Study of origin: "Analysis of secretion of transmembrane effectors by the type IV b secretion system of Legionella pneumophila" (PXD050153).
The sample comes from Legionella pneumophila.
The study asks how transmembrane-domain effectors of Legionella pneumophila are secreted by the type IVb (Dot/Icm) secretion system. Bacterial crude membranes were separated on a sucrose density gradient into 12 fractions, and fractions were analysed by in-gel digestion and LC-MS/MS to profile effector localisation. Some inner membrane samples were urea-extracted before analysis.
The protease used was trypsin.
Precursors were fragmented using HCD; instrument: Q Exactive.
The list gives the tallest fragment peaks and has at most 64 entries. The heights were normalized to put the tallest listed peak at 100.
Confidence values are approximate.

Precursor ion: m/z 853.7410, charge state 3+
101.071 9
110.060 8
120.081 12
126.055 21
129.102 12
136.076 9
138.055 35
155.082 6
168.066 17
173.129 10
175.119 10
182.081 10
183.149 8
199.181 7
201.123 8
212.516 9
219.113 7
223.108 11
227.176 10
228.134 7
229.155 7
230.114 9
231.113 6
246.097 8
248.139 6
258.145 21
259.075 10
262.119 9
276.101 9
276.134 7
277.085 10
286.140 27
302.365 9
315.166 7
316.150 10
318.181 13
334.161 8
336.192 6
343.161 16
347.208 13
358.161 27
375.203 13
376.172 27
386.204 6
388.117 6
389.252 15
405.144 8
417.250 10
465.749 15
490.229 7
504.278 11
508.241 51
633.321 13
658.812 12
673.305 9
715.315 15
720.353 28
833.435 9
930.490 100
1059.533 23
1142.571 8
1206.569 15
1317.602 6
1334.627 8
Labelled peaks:
  175.12 y1
  389.25 y3
  504.28 y4
  633.32 y5
  720.35 y6
  833.44 y7
  930.49 y8
  465.75 y8^2
  1059.53 y9
  1206.57 y10
  1334.63 y11
  276.13 b2
  1142.57 y10-CH4SO
  1317.60 y11-NH3
  658.81 y11-H2O^2
  101.07 a1
  248.14 a2
  258.15 int VTG
  386.20 int TGVQ
  405.14 int QM(ox)E
  120.08 Imm-F
  136.08 Imm-Y
Proposed sequence: QFTQYNSVTGVQM(ox)EPLSEDTLR
Match confidence: 0.99
Alternative assignments: none
Measured neutral mass: 2558.201 Da
Order not shown by the fragments: Q1-F2, T3-V11, T20-L21